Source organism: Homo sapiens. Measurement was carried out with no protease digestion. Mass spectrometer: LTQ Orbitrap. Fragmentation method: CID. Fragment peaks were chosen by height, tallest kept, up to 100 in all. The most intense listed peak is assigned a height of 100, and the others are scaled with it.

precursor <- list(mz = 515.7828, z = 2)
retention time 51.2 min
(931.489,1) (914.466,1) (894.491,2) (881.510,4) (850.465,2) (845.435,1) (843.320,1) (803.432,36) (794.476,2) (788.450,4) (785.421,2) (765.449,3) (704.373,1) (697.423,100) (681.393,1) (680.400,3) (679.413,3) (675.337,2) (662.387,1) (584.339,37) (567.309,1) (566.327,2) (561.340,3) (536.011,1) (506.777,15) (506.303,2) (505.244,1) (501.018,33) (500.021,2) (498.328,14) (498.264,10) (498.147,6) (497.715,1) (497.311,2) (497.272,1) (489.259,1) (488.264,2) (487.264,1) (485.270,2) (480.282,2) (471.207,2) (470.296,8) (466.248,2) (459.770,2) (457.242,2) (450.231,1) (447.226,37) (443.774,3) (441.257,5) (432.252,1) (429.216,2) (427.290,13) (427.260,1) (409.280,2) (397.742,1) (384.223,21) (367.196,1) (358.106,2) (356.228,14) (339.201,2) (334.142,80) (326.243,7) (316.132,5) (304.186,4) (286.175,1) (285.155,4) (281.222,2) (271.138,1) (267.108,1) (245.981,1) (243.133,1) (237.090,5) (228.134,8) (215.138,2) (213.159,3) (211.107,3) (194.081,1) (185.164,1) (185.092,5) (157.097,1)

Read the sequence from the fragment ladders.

The neutral mass is 1029.551 Da for the 2+ precursor at m/z 515.7828.

Starting from water plus a proton (19.018), the y series reads from the C-terminus:
y2 237.090: +218.072 = a gap that could be A + M(+15.99), or M + S
y3 334.142: +97.052 = P
y4 447.226: +113.084 = L/I
y6 675.337: +228.111 = a gap that could be D + L/I, or E + V, or M + P
y7 803.432: +128.095 = K
y8 931.489: +128.057 = Q
The whole peptide (MH+) lies 99.07 above the last y ion, matching V

b series (read from the N-terminus; start 1.007, a proton):
b2 228.134: +227.127 = a gap that could be A + R, or L/I + N, or Q + V
b3 356.228: +128.094 = K
b4 485.270: +129.042 = E
b5 584.339: +99.069 = V
b6 697.423: +113.084 = L/I
b7 794.476: +97.053 = P
b8 881.510: +87.034 = S
Subtracting water and the last b ion from MH+: 131.04 = M

VQKEVLPSM, calculated mass 1029.553 Da, is the peptide that was matched. The masses do not tell L from I, so that choice is not read from the ladders.

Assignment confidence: 99%
Annotation:
237.09: y2
334.14: y3
447.23: y4
675.34: y6
803.43: y7
931.49: y8
466.25: y8^2
228.13: b2
356.23: b3
485.27: b4
584.34: b5
697.42: b6
794.48: b7
397.74: b7^2
881.51: b8
441.26: b8^2
316.13: y3-18
429.22: y4-18
785.42: y7-18
914.47: y8-17
457.24: y8-18^2
211.11: b2-17
339.20: b3-17
566.33: b5-18
567.31: b5-17
679.41: b6-18
680.40: b6-17
432.25: b8-18^2
506.78: prec-18^2
157.10: internal PS-28
185.09: internal PS
185.16: internal VL-28
213.16: internal VL
470.30: internal KEVL